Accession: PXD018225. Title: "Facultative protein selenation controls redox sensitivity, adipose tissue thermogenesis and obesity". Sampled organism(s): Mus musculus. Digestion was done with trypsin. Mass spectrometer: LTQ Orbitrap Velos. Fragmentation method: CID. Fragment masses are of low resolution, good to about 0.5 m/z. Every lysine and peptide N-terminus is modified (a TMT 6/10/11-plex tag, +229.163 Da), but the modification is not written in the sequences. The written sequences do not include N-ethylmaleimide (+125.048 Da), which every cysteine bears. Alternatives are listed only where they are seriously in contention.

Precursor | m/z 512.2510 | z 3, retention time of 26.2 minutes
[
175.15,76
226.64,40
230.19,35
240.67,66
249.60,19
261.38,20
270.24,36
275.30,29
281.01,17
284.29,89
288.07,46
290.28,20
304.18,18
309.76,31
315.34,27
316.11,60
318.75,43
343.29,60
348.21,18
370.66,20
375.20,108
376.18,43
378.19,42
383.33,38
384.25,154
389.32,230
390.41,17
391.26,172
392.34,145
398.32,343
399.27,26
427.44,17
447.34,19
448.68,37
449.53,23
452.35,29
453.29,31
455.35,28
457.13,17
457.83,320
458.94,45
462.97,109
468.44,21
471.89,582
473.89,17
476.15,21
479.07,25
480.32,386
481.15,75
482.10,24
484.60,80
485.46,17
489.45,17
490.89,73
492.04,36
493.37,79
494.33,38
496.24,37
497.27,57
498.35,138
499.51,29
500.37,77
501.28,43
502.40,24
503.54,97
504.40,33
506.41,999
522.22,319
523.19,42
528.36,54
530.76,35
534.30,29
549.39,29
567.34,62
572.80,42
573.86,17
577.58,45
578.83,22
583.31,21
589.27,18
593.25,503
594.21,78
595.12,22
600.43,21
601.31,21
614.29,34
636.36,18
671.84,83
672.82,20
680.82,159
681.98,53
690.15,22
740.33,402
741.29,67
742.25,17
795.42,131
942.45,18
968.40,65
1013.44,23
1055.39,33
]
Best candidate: IHSCFAMTDR
Match confidence: 99%
Modifications: only the fixed ones; Calculated monoisotopic mass: 1533.7271 Da; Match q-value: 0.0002; Source protein: Acyl-Coenzyme A dehydrogenase family, member 12 (Acad12, D3Z7X0); Species: Mus musculus; Precursor neutral mass: 1533.731 Da
Fragment annotation: 175.15 [y1]; 391.26 [y3]; 522.22 [y4]; 593.25 [y5]; 740.33 [y6]; 968.40 [y7]; 484.60 [y7++]; 1055.39 [y8]; 528.36 [y8++]; 343.29 [b1]; 480.32 [b2]; 567.34 [b3]; 284.29 [b3++]; 795.42 [b4]; 942.45 [b5]; 471.89 [b5++]; 1013.44 [b6]; 572.80 [b7++]; 680.82 [b9++]; 389.32 [b4-H2O++]; 462.97 [b5-H2O++]; 498.35 [b6-H2O++]; 671.84 [b9-H2O++]; 315.34 [a1]; 452.35 [a2]; 398.32 [b4++ or y9+++]; 506.41 [precursor-H2O+++]; 481.15 [b2 13C]; 523.19 [y4 13C]; 594.21 [y5 13C]; 741.29 [y6 13C]